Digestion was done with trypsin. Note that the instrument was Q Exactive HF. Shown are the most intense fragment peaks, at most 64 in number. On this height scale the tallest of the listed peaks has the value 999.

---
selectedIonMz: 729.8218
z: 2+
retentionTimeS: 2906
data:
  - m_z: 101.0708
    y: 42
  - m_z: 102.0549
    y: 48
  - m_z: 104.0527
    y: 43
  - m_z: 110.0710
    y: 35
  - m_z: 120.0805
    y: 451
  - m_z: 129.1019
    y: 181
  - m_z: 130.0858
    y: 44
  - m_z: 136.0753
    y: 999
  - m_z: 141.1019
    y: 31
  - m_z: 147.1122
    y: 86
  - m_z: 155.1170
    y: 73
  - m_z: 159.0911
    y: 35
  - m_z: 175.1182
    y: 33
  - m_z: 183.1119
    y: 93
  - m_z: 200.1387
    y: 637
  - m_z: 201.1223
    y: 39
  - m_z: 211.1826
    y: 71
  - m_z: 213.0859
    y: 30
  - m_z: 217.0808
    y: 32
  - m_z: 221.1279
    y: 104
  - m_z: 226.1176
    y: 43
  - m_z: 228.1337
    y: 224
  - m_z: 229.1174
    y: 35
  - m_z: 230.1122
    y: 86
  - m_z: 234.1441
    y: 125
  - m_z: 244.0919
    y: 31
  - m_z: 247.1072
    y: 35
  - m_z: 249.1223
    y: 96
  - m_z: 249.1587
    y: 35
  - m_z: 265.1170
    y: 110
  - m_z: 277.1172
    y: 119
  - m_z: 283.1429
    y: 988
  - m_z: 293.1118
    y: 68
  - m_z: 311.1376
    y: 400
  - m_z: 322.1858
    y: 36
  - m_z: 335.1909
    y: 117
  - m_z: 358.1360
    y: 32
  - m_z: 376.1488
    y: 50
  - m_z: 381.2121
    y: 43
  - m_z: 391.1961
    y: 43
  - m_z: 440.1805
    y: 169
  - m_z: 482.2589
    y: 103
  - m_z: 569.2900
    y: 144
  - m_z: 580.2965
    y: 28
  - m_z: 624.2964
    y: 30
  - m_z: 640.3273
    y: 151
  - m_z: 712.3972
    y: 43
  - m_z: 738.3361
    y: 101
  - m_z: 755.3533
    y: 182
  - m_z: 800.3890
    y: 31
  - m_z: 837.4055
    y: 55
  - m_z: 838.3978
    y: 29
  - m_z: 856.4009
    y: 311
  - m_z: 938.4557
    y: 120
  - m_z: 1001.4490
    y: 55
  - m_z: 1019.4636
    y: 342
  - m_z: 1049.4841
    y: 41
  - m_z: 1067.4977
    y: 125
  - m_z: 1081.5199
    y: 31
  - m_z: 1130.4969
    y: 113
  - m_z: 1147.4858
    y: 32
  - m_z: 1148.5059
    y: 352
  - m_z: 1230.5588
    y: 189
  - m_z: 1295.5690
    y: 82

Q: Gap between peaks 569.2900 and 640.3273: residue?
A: A residue mass of 71.0371, that of alanine (A), matches the observed gap of 71.0373.

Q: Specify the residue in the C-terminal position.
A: K = lysine.

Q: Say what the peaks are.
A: y1 147.11; y2 234.14; y3 335.19; y4 482.26; y5 569.29; y6 640.33; y7 755.35; y8 856.40; y9 1019.46; y10 1148.51; y11 1295.57; b2 311.14; b3 440.18; y1-H2O 129.10; y1-NH3 130.09; y8-H2O 838.40; y9-H2O 1001.45; y10-H2O 1130.50; a2 283.14; int. TD 217.08; int. FT-CO 221.13; int. YT-H2O 247.11; int. FT 249.12; int. YT 265.12; int. FE 277.12; int. EY 293.11; imm. E 102.05; imm. F 120.08; imm. Y 136.08

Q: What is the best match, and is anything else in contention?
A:
  YFEYTDASFTSK (confident, 99%)

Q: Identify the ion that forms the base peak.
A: That's imm. Y at m/z 136.0753, in other words the immonium ion of tyrosine.

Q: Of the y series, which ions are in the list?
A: y1, y2, y3, y4, y5, y6, y7, y8, y9, y10 and y11.

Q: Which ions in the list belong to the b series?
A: b2 and b3.

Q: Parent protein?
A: Hephaestin-like protein isoform X1 (LOC116308768, A0A6P8J5W3, Actinia tenebrosa), residues 443 to 454.